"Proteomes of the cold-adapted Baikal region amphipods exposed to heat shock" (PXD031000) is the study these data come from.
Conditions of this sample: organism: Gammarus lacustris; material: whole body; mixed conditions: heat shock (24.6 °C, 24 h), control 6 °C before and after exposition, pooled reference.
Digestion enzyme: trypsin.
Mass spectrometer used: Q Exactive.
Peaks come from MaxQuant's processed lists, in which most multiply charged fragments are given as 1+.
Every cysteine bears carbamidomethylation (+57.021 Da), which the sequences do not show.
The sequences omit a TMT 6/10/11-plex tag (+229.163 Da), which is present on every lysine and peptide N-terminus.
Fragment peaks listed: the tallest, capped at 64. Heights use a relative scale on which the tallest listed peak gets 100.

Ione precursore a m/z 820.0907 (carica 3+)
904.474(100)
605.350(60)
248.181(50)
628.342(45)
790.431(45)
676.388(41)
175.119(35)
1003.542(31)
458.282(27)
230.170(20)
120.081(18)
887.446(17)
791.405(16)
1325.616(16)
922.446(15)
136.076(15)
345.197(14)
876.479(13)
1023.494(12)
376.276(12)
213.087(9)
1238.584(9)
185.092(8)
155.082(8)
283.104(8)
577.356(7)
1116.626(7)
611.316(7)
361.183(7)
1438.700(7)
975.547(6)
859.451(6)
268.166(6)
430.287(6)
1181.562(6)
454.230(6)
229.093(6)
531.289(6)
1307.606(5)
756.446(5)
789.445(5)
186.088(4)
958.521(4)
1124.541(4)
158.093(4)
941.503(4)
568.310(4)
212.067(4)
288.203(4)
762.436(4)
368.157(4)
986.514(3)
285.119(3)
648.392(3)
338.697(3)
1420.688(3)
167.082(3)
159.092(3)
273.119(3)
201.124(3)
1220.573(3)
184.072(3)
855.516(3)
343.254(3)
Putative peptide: DLFANIVMSGGTTMYPGIADR
Match probability: 90%
Could also be: n/a
Modifications: only the fixed ones
Chemical formula: C105[13C]4H173N26[15N]O33S2
Mass error: +10.9 ppm
Share of listed intensity explained: 58%
Cleavages seen: 16 of 20
Peak annotations: 120.08 is F immonium; 136.08 is Y immonium; 155.08 is internal-PG; 158.09 is y1-NH3; 175.12 is y1; 186.09 is internal-AN; 230.17 is cleaved tag; 268.17 is internal-PGI; 273.12 is y2-NH3; 345.20 is b1; 361.18 is y3; 430.29 is a2; 454.23 is internal-PGIAD; 458.28 is b2; 531.29 is y5; 577.36 is a3; 605.35 is b3; 611.32 is y6-NH3; 628.34 is y6; 648.39 is a4; 676.39 is b4; 762.44 is a5; 790.43 is b5; 791.41 is y7; 922.45 is y8; 1023.49 is y9; 1124.54 is y10; 1181.56 is y11; 1220.57 is y12-H2O; 1238.58 is y12; 1307.61 is y13-H2O; 1325.62 is y13